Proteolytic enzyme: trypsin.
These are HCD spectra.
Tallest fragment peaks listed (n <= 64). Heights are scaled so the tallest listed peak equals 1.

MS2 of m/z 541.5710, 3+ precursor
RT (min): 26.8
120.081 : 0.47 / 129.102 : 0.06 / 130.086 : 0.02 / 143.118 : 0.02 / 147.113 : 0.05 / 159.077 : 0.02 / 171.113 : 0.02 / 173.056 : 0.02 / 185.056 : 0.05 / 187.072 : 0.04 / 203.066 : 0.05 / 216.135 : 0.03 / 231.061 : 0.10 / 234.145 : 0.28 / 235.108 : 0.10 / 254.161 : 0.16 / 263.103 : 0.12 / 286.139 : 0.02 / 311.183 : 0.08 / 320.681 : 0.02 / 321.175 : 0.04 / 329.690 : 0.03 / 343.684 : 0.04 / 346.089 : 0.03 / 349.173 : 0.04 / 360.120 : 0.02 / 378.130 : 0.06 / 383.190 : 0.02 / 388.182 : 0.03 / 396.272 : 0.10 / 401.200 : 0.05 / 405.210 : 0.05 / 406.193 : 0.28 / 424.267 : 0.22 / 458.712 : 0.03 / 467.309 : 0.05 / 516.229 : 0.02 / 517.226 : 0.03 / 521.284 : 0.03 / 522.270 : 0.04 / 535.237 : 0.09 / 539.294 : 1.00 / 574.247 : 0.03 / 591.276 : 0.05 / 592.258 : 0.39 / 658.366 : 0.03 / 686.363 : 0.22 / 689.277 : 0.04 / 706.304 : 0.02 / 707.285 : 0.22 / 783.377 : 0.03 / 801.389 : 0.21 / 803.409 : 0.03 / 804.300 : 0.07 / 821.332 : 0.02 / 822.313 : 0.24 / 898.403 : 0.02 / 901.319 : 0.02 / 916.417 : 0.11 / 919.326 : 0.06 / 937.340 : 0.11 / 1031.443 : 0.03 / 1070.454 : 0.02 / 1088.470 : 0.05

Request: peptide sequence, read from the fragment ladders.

In neutral form, the 3+ precursor at m/z 541.5710 has a mass of 1621.691 Da.

y series, reading in from the C-terminus, initial value water plus a proton (19.018):
y1 147.113: +128.095 = K
y2 234.145: +87.032 = S
y3 349.173: +115.028 = a gap consistent with D
y4 406.193: +57.020 = G
y5 535.237: +129.044 = E
y6 592.258: +57.021 = G
y7 707.285: +115.027 = D
y8 822.313: +115.028 = D
y9 937.340: +115.027 = D
Subtracting the last y ion from MH+: 685.36 = a stretch that the mass alone does not identify

b ladder from the N-terminus, baseline proton = 1.007:
b2 254.161: +253.154 = a gap (could be P + R, in either order)
b3 311.183: +57.022 = G
b4 424.267: +113.084 = L/I
b5 539.294: +115.027 = D
b6 686.363: +147.069 = F
b7 801.389: +115.026 = D
b8 916.417: +115.028 = D
b9 1031.443: +115.026 = D
b10 1088.470: +57.027 = G

That gives <gap 253.154>GLDFDDDGEG<gap 115.028>SK; these steps do not settle the rest. Read L as L or I.

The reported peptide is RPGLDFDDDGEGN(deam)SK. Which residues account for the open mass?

Gap 253.154 -> RP (253.154)
Gap 115.028 -> N(deam) (115.027)
The whole peptide comes to 1621.686 Da, against 1621.691 measured.

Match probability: 0.99
Peak identities: 147.113 y1, 234.145 y2, 349.173 y3, 406.193 y4, 535.237 y5, 592.258 y6, 707.285 y7, 822.313 y8, 937.340 y9, 254.161 b2, 311.183 b3, 424.267 b4, 539.294 b5, 686.363 b6, 343.684 b6²⁺, 801.389 b7, 401.200 b7²⁺, 916.417 b8, 458.712 b8²⁺, 1031.443 b9, 516.229 b9²⁺, 1088.470 b10, 129.102 y1-H2O, 130.086 y1-NH3, 216.135 y2-H2O, 388.182 y4-H2O, 517.226 y5-H2O, 574.247 y6-H2O, 689.277 y7-H2O, 804.300 y8-H2O, 919.326 y9-H2O, 521.284 b5-H2O, 522.270 b5-NH3, 783.377 b7-H2O, 898.403 b8-H2O, 1070.454 b10-H2O, 396.272 a4, 658.366 a6, 143.118 internal-GL-CO, 159.077 internal-GE-CO, 171.113 internal-GL, 173.056 internal-DG, 185.056 internal-N(deam)S-H2O, 187.072 internal-GE, 203.066 internal-N(deam)S, 231.061 internal-DD, 235.108 internal-DF-CO, 263.103 internal-DF, 286.139 internal-GLD, 346.089 internal-DDD, 378.130 internal-DFD, 383.190 internal-PGLD, 120.081 immonium F